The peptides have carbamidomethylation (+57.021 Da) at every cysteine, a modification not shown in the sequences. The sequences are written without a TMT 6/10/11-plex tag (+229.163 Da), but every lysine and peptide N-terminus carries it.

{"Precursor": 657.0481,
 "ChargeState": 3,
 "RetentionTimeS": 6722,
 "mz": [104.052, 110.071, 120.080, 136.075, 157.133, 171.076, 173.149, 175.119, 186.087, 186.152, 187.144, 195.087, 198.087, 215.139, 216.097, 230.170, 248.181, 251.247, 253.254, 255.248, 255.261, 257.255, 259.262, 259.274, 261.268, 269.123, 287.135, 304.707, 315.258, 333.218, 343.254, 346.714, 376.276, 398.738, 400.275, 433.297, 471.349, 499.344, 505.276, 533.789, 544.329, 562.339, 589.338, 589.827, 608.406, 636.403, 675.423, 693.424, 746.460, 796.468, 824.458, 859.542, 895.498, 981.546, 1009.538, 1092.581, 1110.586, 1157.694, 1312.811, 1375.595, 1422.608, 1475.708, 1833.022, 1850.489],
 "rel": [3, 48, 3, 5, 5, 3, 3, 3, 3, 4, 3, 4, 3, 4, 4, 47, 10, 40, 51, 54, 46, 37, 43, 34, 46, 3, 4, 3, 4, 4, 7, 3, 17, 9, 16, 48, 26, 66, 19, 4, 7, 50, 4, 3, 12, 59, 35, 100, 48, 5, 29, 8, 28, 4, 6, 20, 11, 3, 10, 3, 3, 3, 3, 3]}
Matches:
- LGVHGMANTLAIEGK, almost certain, 99%
Modifications: only the fixed ones | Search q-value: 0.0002 | Source protein: Peroxisomal multifunctional enzyme type 2 (MGAL_10B024221, A0A8B6HP91) | Taxon: Mytilus galloprovincialis | Observed mass: 1968.122 Da
Peak labels:
376.276 y1
433.297 y2
562.339 y3
675.423 y4
746.460 y5
859.542 y6
343.254 b1
400.275 b2
499.344 b3
636.403 b4
693.424 b5
824.458 b6
895.498 b7
1009.538 b8
505.276 b8²⁺
1110.586 b9
544.329 y3-H2O
1092.581 b9-H2O
315.258 a1
471.349 a3
608.406 a4
796.468 a6
981.546 a8
186.087 int AN
187.144 int TL-CO
195.087 int HG
198.087 int NT-H2O
215.139 int TL
216.097 int NT
269.123 int ANT-H2O
287.135 int ANT
104.052 imm. M
110.071 imm. H
230.170 cleaved tag

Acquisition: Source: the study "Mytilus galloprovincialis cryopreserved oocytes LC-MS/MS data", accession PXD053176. Sample source (organism): Mytilus galloprovincialis. Protein digestion was performed with trypsin. Note that the instrument was LTQ Orbitrap Elite.